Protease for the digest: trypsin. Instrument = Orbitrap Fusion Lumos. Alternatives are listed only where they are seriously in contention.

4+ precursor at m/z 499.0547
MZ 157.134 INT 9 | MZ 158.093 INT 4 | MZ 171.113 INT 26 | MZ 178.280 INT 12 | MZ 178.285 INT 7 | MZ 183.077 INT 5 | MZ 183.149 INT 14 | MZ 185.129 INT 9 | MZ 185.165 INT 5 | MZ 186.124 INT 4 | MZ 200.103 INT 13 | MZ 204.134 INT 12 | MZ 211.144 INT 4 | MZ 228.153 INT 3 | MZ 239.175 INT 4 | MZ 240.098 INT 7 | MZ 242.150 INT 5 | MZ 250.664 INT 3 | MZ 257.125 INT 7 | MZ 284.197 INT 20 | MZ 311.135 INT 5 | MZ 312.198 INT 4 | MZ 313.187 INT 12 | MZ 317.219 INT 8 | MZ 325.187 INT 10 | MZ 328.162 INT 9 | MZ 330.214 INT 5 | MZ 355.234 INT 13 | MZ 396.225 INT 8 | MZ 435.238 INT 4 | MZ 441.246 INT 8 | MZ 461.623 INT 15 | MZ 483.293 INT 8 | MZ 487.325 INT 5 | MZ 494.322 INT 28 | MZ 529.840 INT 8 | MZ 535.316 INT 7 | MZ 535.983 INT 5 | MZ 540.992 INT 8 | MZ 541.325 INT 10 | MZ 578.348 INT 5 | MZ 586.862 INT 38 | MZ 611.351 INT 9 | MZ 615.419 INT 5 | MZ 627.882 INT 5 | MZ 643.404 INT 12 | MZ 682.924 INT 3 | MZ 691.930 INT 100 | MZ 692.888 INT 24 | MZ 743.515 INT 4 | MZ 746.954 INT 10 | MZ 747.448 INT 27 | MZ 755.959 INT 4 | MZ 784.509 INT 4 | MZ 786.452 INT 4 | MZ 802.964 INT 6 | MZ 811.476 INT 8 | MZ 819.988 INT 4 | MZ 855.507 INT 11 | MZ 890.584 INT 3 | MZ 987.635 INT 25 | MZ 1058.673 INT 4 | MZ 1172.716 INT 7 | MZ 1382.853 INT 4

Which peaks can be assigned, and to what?
| m/z | ion |
|---|---|
| 204.134 | y2 |
| 317.219 | y3 |
| 487.325 | y5 |
| 615.419 | y6 |
| 743.515 | y7 |
| 890.584 | y8 |
| 987.635 | y9 |
| 494.322 | y9^2 |
| 1058.673 | y10 |
| 529.840 | y10^2 |
| 1172.716 | y11 |
| 586.862 | y11^2 |
| 643.404 | y12^2 |
| 1382.853 | y13 |
| 691.930 | y13^2 |
| 461.623 | y13^3 |
| 755.959 | y14^2 |
| 819.988 | y15^2 |
| 855.507 | y16^2 |
| 171.113 | b2 |
| 284.197 | b3 |
| 355.234 | b4 |
| 483.293 | b5 |
| 611.351 | b6 |
| 186.124 | y2-H2O |
| 578.348 | y11-NH3^2 |
| 747.448 | y14-NH3^2 |
| 811.476 | y15-NH3^2 |
| 157.134 | internal-IA-CO |
| 183.149 | internal-PI-CO |
| 185.129 | internal-IA |
| 200.103 | internal-AQ |
| 211.144 | internal-PI |
| 257.125 | internal-QQ |
| 313.187 | internal-IAQ |
| 325.187 | internal-PIN |
| 328.162 | internal-AQQ |
| 396.225 | internal-PINA |
| 441.246 | internal-IAQQ |

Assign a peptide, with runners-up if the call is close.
{"AVIAQQPINAPFKKGILGK": 0.99}

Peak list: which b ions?
b2, b3, b4, b5 and b6.

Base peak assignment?
At m/z 691.930 the ion is y13^2, which denotes the last 13 residues (PINAPFKKGILGK), charge 2+.